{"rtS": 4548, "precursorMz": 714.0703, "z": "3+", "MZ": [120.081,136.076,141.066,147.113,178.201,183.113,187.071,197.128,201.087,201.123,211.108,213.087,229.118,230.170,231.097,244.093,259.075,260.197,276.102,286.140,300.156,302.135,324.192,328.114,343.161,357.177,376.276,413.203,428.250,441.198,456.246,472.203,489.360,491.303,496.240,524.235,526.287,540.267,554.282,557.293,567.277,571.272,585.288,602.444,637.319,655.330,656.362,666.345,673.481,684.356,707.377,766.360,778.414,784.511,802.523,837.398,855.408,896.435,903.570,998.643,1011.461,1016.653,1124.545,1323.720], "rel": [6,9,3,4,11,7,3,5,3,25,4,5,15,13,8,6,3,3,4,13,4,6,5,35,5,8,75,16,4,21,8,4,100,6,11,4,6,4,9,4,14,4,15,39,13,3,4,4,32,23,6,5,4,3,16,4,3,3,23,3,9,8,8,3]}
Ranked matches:
1. EVLGDAVPDDILTEAILK[+229.1629]	almost certain, 99%
Modified residues: a TMT 6/10/11-plex tag on K18
Monoisotopic mass: 2139.1878 Da
Taxon: Mus musculus
Measured neutral mass: 2139.189 Da
Peak labels:
mz,ion
376.276,y1
489.360,y2
602.444,y3
673.481,y4
802.523,y5
903.570,y6
1016.653,y7
229.118,b2
585.288,b6
684.356,b7
896.435,b9
1011.461,b10
1124.545,b11
784.511,y5-H2O
998.643,y7-H2O
211.108,b2-H2O
324.192,b3-H2O
496.240,b5-H2O
567.277,b6-H2O
666.345,b7-H2O
201.123,a2
557.293,a6
656.362,a7
187.071,internal-DA
197.128,internal-VP
201.087,internal-EA
213.087,internal-PD
231.097,internal-TE
244.093,internal-GDA
286.140,internal-LGD
302.135,internal-TEA
328.114,internal-PDD
343.161,internal-GDAV
357.177,internal-LGDA
441.198,internal-PDDI
554.282,internal-PDDIL
655.330,internal-PDDILT
230.170,intact tag

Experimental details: The sample derives from Mus musculus. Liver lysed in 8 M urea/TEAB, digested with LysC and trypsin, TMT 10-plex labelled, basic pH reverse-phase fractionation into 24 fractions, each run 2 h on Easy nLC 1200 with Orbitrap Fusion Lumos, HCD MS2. The sample: run type: fraction series; material: liver; genotype: Hlcs floxed; time: 24 h fasted; tmt mix: eGFP-injected control and iCre-injected Hlcs liver knockout; fraction: 18. The proteins had been digested by trypsin. Instrument: Orbitrap Fusion Lumos; fragmentation: HCD.